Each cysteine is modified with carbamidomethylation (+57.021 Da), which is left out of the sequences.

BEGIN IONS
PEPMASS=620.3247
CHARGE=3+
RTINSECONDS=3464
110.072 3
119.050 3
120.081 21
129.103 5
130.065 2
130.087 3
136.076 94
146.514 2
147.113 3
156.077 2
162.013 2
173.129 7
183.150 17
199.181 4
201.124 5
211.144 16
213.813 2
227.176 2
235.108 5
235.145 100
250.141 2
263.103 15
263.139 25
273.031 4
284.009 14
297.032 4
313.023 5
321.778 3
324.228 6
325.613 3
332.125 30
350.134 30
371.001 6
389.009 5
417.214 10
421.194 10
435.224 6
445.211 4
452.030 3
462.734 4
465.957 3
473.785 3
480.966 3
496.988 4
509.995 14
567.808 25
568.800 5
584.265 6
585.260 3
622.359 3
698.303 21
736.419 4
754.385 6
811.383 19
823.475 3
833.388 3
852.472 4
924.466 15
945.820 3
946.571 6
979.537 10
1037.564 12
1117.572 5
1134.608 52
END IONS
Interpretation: YVFDSIPLLINYHQH (0.99)
Chemical formula: C89H127N21O23 | Theoretical neutral mass: 1857.9414 Da | Bonds covered: 9 of 14 | Protein: Tyrosine-protein kinase ITK/TSK (ITK, Q08881) | Residues: 311-325 | Taxon: Homo sapiens | Measured neutral mass: 1857.952 Da | Residues the ladder does not order: Y1-V2, F3-I6, H13-Q14
Peak identities: 235.145 a(2); 136.076 imm. Y; 1134.608 y(9); 332.125 int FDS-H2O; 350.134 int FDS; 567.808 y(9)^2; 263.139 b(2); 120.081 imm. F; 698.303 y(5); 811.383 y(6); 183.150 int IP-CO; 211.144 int IP; 263.103 int FD; 924.466 y(7); 1037.564 y(8); 421.194 y(3); 173.129 int SI-CO; 324.228 int IPL; 584.265 y(4); 201.124 int SI; 235.108 int FD-CO; 1117.572 y(9)-NH3; 199.181 int LL-CO; 462.734 y(7)^2; 110.072 imm. H; 156.077 y(1); 227.176 int LL

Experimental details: The origin of the sample is Homo sapiens. Fragmentation was done with HCD.